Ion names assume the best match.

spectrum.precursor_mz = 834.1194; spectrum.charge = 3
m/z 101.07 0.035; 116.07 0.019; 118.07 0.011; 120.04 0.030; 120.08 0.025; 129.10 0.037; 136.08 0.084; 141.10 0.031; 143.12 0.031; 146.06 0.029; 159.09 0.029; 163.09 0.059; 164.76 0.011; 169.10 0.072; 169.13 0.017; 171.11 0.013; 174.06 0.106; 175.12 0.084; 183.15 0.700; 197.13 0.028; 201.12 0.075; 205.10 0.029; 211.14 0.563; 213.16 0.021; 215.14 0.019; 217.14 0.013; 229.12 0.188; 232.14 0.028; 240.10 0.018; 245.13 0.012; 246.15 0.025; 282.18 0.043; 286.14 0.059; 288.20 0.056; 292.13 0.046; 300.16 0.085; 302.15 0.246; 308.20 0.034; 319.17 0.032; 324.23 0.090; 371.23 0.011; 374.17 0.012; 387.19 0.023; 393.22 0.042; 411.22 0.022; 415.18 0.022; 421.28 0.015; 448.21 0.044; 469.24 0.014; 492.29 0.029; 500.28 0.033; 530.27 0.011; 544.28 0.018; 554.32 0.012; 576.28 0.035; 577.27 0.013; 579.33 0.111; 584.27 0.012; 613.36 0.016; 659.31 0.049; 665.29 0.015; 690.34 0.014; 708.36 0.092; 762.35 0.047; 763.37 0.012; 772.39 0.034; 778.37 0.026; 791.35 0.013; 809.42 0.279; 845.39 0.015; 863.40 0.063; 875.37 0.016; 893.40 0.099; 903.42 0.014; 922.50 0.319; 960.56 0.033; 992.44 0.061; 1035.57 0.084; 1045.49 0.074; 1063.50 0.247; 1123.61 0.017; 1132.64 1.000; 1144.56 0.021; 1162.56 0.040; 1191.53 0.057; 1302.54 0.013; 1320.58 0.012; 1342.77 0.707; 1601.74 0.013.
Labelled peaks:
175.12: y1 +R
246.15: y2 +A
393.22: y3 +F
492.29: y4 +V
579.33: y5 +S
708.36: y6 +E
809.42: y7 +T
922.50: y8 +I
1035.57: y9 +I
1132.64: y10 +P
1342.77: y12 +PL
286.14: internal-DLG
300.16: internal-ALD
308.20: internal-PLP
324.23: internal-LPI
374.17: internal-SQSA
387.19: internal-SALD
421.28: internal-PLPI
554.32: internal-PIITE
101.07: immonium Q
120.08: immonium F
159.09: immonium W
Candidate: WTSQSALDLGVPLPIITESVFAR 99%
Modifications: none
Mass error: -0.4 ppm
Intensity explained: 45%
Backbone bonds with an ion: 11 of 22
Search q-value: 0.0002
From protein: 6-phosphogluconate dehydrogenase, NADP(+)-dependent, decarboxylating (gndA, P80859)
Position in protein: 265-287

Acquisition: This one is from Bacillus subtilis subsp. subtilis str. 168. Conditions of this sample: strain: 168. Proteins were proteolysed with trypsin. The measurements were made on Q Exactive.